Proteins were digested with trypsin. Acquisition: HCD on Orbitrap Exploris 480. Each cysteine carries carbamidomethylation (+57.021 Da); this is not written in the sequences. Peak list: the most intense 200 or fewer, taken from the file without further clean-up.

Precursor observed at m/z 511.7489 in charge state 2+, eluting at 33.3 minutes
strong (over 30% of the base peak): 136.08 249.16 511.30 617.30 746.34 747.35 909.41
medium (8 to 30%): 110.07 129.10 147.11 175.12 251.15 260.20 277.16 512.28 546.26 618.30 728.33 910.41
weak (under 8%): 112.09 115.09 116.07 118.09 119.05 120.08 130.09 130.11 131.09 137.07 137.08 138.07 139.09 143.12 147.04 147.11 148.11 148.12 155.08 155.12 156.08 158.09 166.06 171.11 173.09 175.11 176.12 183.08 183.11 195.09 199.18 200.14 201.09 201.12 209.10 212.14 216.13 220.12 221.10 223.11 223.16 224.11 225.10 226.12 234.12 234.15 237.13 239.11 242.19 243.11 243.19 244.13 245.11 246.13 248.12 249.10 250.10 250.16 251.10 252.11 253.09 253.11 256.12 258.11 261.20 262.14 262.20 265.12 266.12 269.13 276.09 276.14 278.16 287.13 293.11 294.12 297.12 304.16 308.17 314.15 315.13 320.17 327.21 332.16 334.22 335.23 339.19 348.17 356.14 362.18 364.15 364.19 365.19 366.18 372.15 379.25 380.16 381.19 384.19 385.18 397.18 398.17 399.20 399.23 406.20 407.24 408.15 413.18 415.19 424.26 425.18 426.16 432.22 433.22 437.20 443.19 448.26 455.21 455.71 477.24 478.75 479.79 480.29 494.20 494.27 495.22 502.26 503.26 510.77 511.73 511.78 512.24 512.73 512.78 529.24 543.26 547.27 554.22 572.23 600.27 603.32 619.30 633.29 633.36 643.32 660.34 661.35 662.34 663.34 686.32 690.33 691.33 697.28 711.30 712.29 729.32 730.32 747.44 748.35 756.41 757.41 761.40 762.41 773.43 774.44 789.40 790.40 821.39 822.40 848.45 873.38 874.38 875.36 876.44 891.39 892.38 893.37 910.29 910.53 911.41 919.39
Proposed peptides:
1) IYEANQER - 99%
Monoisotopic mass: 1021.4829 Da; Explained intensity: 63%; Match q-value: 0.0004; Neutral mass: 1021.483 Da; Order not fixed by the main ion series: none
Ion assignments:
746.34  y6
136.08  Imm-Y
909.41  y7
249.16  a2
617.30  y5
747.35  y6 isotope
910.41  y7 isotope
175.12  y1
277.16  b2
546.26  y4
618.30  y5 isotope
728.33  y6-H2O
265.12  y4-NH3^2+
250.16  a2 isotope
293.11  int YE
729.32  y6-NH3
137.08  Imm-Y isotope
748.35  y6 2nd isotope
911.41  y7 2nd isotope
432.22  y3
547.27  y4 isotope
529.24  y4-NH3
304.16  y2
415.19  y3-NH3
892.38  y7-NH3
600.27  y5-NH3
278.16  b2 isotope
406.20  b3
314.15  int ANQ
158.09  y1-NH3
619.30  y5 2nd isotope
730.32  y6-NH3 isotope
112.09  Imm-R-NH3
297.12  int EAN-H2O
364.15  int YEA
443.19  int EANQ
243.11  int NQ
287.13  y2-NH3
183.08  int EA-H2O
891.39  y7-H2O
201.09  int EA
315.13  int EAN
294.12  int YE isotope
258.11  int QE
455.21  y7^2+
173.09  int EA-CO
176.12  y1 isotope
455.71  y7^2+ isotope
433.22  y3 isotope
372.15  int NQE